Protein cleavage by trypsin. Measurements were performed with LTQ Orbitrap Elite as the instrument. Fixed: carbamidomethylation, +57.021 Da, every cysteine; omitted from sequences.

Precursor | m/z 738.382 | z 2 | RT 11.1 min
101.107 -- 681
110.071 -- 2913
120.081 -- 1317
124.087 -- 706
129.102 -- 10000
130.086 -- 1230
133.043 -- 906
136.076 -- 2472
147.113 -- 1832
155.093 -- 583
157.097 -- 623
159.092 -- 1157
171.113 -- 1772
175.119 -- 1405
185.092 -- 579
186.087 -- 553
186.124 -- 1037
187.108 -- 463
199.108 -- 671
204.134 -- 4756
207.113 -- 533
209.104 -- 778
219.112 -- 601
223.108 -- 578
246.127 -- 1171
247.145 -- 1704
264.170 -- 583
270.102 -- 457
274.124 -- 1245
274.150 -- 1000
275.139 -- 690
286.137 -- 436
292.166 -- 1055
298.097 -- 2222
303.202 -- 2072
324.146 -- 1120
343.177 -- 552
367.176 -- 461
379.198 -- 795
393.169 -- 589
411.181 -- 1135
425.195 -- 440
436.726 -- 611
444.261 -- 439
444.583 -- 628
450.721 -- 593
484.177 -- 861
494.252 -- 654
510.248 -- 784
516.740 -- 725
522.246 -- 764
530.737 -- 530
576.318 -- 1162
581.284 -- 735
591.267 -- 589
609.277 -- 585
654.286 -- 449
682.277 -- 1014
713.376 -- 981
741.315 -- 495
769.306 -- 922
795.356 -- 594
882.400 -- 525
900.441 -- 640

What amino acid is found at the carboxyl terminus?
Residue: lysine (K).

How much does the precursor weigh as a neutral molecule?
1474.749 Da, calculated as (m/z − 1.00728) × 2.

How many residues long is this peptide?
12 residues in total.

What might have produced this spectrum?
KYSPTWHCIVGK
Est. probability: 0.99
Other possibilities: n/a

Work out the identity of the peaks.
101.107: a_1; 110.071: imm H; 129.102: y_1-H2O; 130.086: y_1-NH3; 133.043: imm C(cam); 136.076: imm Y; 147.113: y_1; 159.092: imm W; 186.124: y_2-H2O; 187.108: y_2-NH3; 204.134: y_2; 264.170: a_2; 275.139: b_2-NH3; 292.166: b_2; 303.202: y_3; 379.198: b_3; 411.181: internal-HCI; 425.195: internal-TWH; 450.721: b_7++; 484.177: internal-WHC; 510.248: internal-HCIV; 522.246: internal-PTWH; 530.737: b_8++; 576.318: y_5; 682.277: internal-PTWHC; 713.376: y_6; 795.356: internal-PTWHCI; 900.441: b_7

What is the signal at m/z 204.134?
The ion observed at m/z 204.134 is y_2. It represents the last 2 residues (GK), charge 1+.

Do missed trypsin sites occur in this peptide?
1, after K1.

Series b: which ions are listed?
b2, b3, b7 and b8.